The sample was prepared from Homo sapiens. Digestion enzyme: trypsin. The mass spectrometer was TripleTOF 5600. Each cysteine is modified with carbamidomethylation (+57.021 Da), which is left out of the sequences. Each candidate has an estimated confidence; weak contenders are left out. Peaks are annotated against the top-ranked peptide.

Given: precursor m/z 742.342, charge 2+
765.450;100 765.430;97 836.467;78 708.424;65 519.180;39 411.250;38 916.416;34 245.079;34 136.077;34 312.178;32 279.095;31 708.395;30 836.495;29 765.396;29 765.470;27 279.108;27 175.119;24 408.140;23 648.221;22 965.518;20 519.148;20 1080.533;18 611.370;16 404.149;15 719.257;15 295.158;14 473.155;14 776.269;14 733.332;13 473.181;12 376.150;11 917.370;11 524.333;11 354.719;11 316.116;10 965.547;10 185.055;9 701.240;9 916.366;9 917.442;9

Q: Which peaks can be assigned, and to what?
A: immonium Y at 136.077, y1 at 175.119, internal DE at 245.079, y2 at 312.178, internal DEA at 316.116, a3 at 376.150, b3 at 404.149, internal EYD at 408.140, y3 at 411.250, b4 at 519.180, y4 at 524.333, y5 at 611.370, b5 at 648.221, b6-H2O at 701.240, y6 at 708.424, b6 at 719.257, precursor-H2O²⁺ at 733.332, y7 at 765.430, b7 at 776.269, y8 at 836.467, y9 at 965.518, y10 at 1080.533

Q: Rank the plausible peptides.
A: [Gln->pyro-Glu]-QEYDEAGPSIVHR
Confidence in the match: 0.99
Runners-up: none

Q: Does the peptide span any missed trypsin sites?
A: No missed cleavages.

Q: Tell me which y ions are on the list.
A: y1, y2, y3, y4, y5, y6, y7, y8, y9 and y10.

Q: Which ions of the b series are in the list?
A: b3, b4, b5, b6 and b7.

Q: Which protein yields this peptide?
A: Actin, alpha skeletal muscle (ACTA1, P68133), residues 362 to 374 (other genes whose proteins hold it: 2).